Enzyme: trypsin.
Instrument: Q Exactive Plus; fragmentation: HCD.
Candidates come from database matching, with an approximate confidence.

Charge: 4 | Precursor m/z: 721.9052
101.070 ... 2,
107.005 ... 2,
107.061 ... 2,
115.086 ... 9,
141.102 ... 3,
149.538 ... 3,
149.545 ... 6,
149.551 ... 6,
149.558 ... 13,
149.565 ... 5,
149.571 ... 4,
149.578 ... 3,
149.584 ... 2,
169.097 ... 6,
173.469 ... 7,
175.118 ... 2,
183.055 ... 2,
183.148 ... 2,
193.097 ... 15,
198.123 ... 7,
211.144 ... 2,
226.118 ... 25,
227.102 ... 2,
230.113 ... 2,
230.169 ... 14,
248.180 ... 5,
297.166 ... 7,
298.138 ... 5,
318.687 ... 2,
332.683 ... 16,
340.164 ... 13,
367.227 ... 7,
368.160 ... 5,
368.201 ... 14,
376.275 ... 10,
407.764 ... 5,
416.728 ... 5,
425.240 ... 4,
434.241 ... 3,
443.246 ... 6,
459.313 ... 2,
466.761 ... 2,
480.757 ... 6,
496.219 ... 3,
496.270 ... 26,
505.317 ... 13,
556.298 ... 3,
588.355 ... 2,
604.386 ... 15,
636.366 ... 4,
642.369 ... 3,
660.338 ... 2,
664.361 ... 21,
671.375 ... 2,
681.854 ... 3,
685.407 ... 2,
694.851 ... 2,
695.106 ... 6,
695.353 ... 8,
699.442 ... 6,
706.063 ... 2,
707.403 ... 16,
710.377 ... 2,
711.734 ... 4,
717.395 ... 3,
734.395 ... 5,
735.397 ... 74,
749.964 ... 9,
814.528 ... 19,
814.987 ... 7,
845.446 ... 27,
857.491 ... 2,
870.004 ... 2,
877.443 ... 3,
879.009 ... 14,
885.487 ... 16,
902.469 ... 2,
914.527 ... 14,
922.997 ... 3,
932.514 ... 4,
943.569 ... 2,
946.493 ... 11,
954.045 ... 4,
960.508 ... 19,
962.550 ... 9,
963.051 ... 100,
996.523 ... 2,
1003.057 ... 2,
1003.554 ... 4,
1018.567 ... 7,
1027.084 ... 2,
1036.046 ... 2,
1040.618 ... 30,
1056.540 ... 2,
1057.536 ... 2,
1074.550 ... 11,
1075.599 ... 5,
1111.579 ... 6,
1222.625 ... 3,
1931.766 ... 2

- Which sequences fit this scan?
  [+229.1629]-HEPAAPQPAEETK[+229.1629]PEPIVEK[+229.1629]
Estimated confidence: very strong, 99%

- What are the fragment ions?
  101.07 -> imm Q | 141.10 -> internal PA-CO | 169.10 -> internal PA | 183.15 -> internal PI-CO | 198.12 -> internal PQ-CO | 211.14 -> internal PI | 226.12 -> internal PQ | 227.10 -> internal EP | 230.17 -> whole tag | 297.17 -> b3 2+ | 298.14 -> internal EPA | 332.68 -> b4 2+ | 367.23 -> b1 | 368.20 -> b5 2+ | 376.28 -> y1 | 407.76 -> y5 2+ | 416.73 -> b6 2+ | 459.31 -> internal TK[+229.1629] | 480.76 -> b7 2+ | 496.27 -> b2 | 505.32 -> y2 | 588.36 -> internal ETK[+229.1629] | 604.39 -> y3 | 636.37 -> a4 | 642.37 -> y13 3+ | 664.36 -> b4 | 685.41 -> internal ETK[+229.1629]P | 699.44 -> y8 2+ | 707.40 -> a5 | 717.40 -> internal EETK[+229.1629] | 735.40 -> b5 | 749.96 -> y9 2+ | 814.53 -> y5 | 870.00 -> y11-H2O 2+ | 879.01 -> y11 2+ | 885.49 -> internal PAEETK[+229.1629] | 914.53 -> y12 2+ | 923.00 -> b13 2+ | 932.51 -> a7 | 943.57 -> y6 | 954.05 -> y13-H2O 2+ | 960.51 -> b7 | 963.05 -> y13 2+ | 1018.57 -> y14-NH3 2+ | 1027.08 -> y14 2+ | 1036.05 -> b15 2+ | 1040.62 -> y7 | 1075.60 -> y15 2+ | 1111.58 -> b9-NH3

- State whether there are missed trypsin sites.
  No missed sites.

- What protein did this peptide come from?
  Uncharacterized protein (CTHT_0052820, G0SDS5, Chaetomium thermophilum), residues 1474 to 1493.

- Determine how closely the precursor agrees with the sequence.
  With a calculated m/z of 721.9060, the error comes to -1.2 ppm.

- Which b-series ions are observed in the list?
  b1, b2, b3, b4, b5, b6, b7, b13 and b15.